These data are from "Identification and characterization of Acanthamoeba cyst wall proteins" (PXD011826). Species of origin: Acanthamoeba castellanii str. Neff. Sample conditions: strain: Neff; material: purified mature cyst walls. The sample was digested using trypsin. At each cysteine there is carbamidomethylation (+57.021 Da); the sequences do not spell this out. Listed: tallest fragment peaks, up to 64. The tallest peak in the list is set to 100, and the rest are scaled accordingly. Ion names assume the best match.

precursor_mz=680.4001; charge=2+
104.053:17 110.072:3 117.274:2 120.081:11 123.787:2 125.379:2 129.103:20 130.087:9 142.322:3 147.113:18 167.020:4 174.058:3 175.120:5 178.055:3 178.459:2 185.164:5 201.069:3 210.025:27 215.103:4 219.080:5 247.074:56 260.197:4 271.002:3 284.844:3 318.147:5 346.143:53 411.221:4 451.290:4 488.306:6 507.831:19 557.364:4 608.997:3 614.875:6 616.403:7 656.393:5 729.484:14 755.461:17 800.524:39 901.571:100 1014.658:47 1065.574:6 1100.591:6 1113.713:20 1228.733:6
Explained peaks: immonium M at 104.05 | y1-H2O at 129.10 | y1-NH3 at 130.09 | y1 at 147.11 | DV internal at 215.10 | a2 at 219.08 | b2 at 247.07 | y2 at 260.20 | a3 at 318.15 | b3 at 346.14 | y8^2 at 451.29 | y4 at 488.31 | y9^2 at 507.83 | y10^2 at 557.36 | y11^2 at 614.88 | y5 at 616.40 | y6 at 729.48 | y7 at 800.52 | y8 at 901.57 | y9 at 1014.66 | b10 at 1100.59 | y10 at 1113.71 | y11 at 1228.73
Peptide: MDVLTALKEVLK - high
Formula: C61H110N14O18S
Calculated monoisotopic mass: 1358.7843 Da
Backbone bonds with an ion: 10 of 11
Species: Acanthamoeba castellanii